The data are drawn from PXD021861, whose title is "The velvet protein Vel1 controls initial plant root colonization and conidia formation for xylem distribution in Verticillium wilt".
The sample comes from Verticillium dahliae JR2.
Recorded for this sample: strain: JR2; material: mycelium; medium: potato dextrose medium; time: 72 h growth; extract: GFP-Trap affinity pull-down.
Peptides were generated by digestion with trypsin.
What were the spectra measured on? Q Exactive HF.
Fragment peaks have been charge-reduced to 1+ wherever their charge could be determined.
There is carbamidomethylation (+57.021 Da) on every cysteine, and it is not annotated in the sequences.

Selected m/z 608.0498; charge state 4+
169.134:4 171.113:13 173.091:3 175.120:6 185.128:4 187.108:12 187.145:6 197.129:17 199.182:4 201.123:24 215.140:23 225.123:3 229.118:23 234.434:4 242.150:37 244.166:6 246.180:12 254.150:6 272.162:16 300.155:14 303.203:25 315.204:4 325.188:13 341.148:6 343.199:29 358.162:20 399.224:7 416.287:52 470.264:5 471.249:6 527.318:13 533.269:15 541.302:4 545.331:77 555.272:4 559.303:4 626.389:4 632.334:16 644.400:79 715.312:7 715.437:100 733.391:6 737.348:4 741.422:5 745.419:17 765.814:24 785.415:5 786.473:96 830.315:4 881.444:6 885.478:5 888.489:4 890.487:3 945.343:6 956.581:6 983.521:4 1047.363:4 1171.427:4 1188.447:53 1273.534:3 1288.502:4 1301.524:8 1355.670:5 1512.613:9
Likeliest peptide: AGLTPDGHNHGDDWGLAAVELGVK (0.99)
Modifications: none | Chemical formula: C106H161N31O35 | Calculated monoisotopic mass: 2428.1771 Da | Precursor error: -2.9 ppm | Intensity explained: 73% | Backbone bonds with an ion: 12 of 23 | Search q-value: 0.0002 | From protein: 6,7-dimethyl-8-ribityllumazine synthase (BJF96_g2297, A0A2J8DMF5) | Order taken from the database: A1-L3, P5-D6, G7-W14, V23-K24
Matched peaks:
169.134 4 none
171.113 13 GL internal
173.091 3 none
175.120 6 none
185.128 4 LA internal
187.108 12 none
187.145 6 LT-CO internal
197.129 17 LT-H2O internal
199.182 4 none
201.123 24 VE-CO internal
215.140 23 LT internal
225.123 3 none
229.118 23 VE internal
234.434 4 none
242.150 37 b3+
244.166 6 none
246.180 12 y2+
254.150 6 GLT-H2O internal
272.162 16 GLT internal
300.155 14 AVE internal
303.203 25 y3+
315.204 4 a4+
325.188 13 b4-H2O+
341.148 6 none
343.199 29 b4+
358.162 20 none
399.224 7 VELG internal
416.287 52 y4+
470.264 5 none
471.249 6 none
527.318 13 y5-H2O+
533.269 15 none
541.302 4 none
545.331 77 y5+
555.272 4 b6+
559.303 4 none
626.389 4 y6-H2O+
632.334 16 none
644.400 79 y6+
715.312 7 none
715.437 100 y7+
733.391 6 none
737.348 4 none
741.422 5 none
745.419 17 none
765.814 24 b15++
785.415 5 none
786.473 96 y8+
830.315 4 none
881.444 6 none
885.478 5 none
888.489 4 none
890.487 3 none
945.343 6 none
956.581 6 y10+
983.521 4 none
1047.363 4 none
1171.427 4 none
1188.447 53 none
1273.534 3 none
1288.502 4 none
1301.524 8 none
1355.670 5 y13-NH3+
1512.613 9 b15-H2O+